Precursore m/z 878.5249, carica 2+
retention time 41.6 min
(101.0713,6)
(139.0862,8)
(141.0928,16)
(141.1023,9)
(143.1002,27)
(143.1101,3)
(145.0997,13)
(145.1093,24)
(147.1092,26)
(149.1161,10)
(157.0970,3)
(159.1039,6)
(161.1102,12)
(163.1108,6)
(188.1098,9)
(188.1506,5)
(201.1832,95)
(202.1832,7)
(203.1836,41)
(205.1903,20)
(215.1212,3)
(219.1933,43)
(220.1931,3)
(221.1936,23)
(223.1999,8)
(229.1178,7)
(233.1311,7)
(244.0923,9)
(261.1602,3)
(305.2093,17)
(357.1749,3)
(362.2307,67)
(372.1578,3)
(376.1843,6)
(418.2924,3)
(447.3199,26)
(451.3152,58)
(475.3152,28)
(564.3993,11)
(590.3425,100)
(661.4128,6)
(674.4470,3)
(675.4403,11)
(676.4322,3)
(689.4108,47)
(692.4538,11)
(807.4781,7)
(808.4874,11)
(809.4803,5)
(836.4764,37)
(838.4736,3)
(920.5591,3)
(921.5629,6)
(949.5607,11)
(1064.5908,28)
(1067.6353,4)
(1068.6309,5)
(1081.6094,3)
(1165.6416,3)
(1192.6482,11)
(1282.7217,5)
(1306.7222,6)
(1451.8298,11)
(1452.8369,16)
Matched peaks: 451.3152 y(1) +K[iTRAQ8plex]; 564.3993 y(2) +I; 692.4538 y(3) +Q; 807.4781 y(4) +D; 920.5591 y(5) +L; 1067.6353 y(6) +F; 362.2307 b(1) +[iTRAQ8plex]-G; 475.3152 b(2) +I; 590.3425 b(3) +D; 689.4108 b(4) +V; 836.4764 b(5) +F; 949.5607 b(6) +L; 1064.5908 b(7) +D; 1192.6482 b(8) +Q; 674.4470 y(3)-H2O; 447.3199 a(2); 661.4128 a(4); 808.4874 a(5); 921.5629 a(6); 229.1178 int(ID); 244.0923 int(DQ); 261.1602 int(FL); 357.1749 int(LDQ); 376.1843 int(FLD); 101.0713 imm Q; 305.2093 cleaved tag; 1068.6309 y(6)+i
Top hit: [iTRAQ8plex]-GIDVFLDQIK[iTRAQ8plex]
Match probability: 0.99
Chemical formula: C67[13C]14H134N18[15N]2O22 | Error: -2.2 ppm | Bonds covered: 9 of 9 | Protein's organism: Microcystis aeruginosa | Neutral mass: 1755.035 Da

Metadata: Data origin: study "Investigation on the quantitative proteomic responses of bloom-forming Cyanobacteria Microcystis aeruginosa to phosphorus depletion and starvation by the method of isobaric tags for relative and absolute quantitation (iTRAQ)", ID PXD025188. Source species: Microcystis aeruginosa. Recorded for this sample: strain: FACHB-905; material: cells; medium: BG-11 with varied phosphorus; time: 7 days; mixed conditions: phosphorus 5.4 mg/L (2 replicates), 0.054 mg/L (3 replicates), 0 mg/L (3 replicates); fraction: SCX fraction 6. The protease used was trypsin. The spectra come from Q Exactive HF, and fragmentation was by HCD.